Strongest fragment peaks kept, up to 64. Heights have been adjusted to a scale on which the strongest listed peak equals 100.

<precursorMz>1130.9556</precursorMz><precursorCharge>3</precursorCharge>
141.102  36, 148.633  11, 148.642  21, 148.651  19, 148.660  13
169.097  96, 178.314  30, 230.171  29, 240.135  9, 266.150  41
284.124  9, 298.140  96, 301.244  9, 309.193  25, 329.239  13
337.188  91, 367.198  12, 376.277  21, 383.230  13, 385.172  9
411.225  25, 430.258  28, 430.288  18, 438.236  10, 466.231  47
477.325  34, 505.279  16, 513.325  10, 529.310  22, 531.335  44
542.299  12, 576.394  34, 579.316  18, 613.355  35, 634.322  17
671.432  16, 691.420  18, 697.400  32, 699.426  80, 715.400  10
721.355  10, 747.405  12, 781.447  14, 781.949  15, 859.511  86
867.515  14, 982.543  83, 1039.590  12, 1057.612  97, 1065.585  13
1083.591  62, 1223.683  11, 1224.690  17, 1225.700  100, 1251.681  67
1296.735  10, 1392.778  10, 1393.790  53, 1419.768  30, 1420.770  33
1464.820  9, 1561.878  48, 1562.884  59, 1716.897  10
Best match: (+229.16)-VTTPAPADTPAPAPAEIPAPAPAPTPADVTK(+229.16) (confident)
PTMs: a TMT 6/10/11-plex tag on the N-terminus and a TMT 6/10/11-plex tag on K31
Formula: C148[13C]8H250N34[15N]2O47
Theoretical neutral mass: 3389.8488 Da
Precursor mass error: -1.1 ppm
Cleavages seen: 21 of 30
Peaks accounted for: int(PA-CO) 141.102 | int(PA) 169.097 | whole tag 230.171 | int(APA) 240.135 | int(PAP) 266.150 | int(PAD) 284.124 | int(PAE) 298.140 | a(1) 301.244 | b(1) 329.239 | int(PAPA) 337.188 | int(TPAP) 367.198 | y(1) 376.277 | int(PADT) 385.172 | int(PAEI) 411.225 | y(6)++ 430.258 | b(2) 430.288 | int(PAPAE) 466.231 | y(2) 477.325 | int(PAPAPA) 505.279 | b(3)-H2O 513.325 | y(8)++ 529.310 | b(3) 531.335 | y(3) 576.394 | int(PAPAEI) 579.316 | y(10)++ 613.355 | a(5) 671.432 | y(4) 691.420 | y(12)++ 697.400 | b(5) 699.426 | y(14)++ 781.447 | y(14)++ 13C 781.949 | y(6) 859.511 | b(7) 867.515 | b(8) 982.543 | y(8) 1057.612 | b(9)-H2O 1065.585 | b(9) 1083.591 | a(11) 1223.683 | a(11) 13C 1224.690 | y(10) 1225.700 | b(11) 1251.681 | y(11) 1296.735 | y(12) 1393.790 | b(13) 1419.768 | b(13) 13C 1420.770 | y(13) 1464.820 | y(14) 1561.878 | y(14) 13C 1562.884 | b(16) 1716.897

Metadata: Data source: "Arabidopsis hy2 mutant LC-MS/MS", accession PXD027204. The sample was sourced from Arabidopsis thaliana. Experimental condition: strain: Col-4; material: seedlings; genotype: wild type; medium: half-strength Murashige and Skoog, 1% sucrose, agar; fraction: 5. Peptides were generated by digestion with trypsin. The instrument was Orbitrap Fusion Lumos, and the fragmentation method was HCD.